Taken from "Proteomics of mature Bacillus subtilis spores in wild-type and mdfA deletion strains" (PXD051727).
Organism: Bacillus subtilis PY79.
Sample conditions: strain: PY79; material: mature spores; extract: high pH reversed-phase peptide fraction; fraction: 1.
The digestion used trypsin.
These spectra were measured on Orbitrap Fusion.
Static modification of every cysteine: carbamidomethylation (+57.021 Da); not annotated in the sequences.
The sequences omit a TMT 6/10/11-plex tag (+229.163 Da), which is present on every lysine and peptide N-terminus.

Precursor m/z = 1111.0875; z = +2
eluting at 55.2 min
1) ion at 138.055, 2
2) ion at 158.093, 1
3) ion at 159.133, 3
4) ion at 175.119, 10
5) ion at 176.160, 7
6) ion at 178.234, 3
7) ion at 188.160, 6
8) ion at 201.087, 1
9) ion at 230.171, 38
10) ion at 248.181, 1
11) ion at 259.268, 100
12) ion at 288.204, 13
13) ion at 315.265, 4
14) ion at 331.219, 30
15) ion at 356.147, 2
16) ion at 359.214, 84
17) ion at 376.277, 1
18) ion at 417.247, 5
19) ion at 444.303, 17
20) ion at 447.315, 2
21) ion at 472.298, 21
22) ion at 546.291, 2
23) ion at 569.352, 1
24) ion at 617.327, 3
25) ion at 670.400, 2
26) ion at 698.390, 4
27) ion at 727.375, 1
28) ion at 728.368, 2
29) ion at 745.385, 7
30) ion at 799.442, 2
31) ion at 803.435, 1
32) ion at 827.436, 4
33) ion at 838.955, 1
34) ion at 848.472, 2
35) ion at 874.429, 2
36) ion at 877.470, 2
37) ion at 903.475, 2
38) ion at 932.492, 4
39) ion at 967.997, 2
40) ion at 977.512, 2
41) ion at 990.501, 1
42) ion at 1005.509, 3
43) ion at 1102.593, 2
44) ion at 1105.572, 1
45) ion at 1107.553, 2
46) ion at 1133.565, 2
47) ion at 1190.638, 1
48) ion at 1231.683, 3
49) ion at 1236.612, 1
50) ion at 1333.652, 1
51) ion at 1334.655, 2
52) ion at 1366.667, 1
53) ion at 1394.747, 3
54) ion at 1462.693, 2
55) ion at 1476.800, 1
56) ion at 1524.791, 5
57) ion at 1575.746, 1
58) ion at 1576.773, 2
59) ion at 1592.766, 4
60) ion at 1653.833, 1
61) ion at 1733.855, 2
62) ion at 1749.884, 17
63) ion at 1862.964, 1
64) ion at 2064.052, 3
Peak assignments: 175.119: y1, 288.204: y2, 417.247: y3, 546.291: y4, 617.327: y5, 745.385: y6, 874.429: y7, 1231.683: y8, 1394.747: y9, 1749.884: y12, 1862.964: y13, 359.214: b1, 472.298: b2, 569.352: b3, 698.390: b4, 827.436: b5, 990.501: b6, 1476.800: b8, 158.093: y1-NH3, 727.375: y6-H2O, 331.219: a1, 444.303: a2, 670.400: a4, 799.442: a5, 201.087: AE internal, 356.147: PEE internal, 1005.509: PEEYKE internal, 230.171: intact tag
Candidate peptides:
1. EIPEEYKEQAEELR 0.99
Modified residues: only the fixed ones; Formula: C92[13C]8H159N21[15N]2O33; Precursor mass error: -3.4 ppm; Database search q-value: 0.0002; Protein match: Elongation factor G (fusA, P80868); Position in protein: 198-211; Measured neutral mass: 2220.160 Da; Order taken from the database: none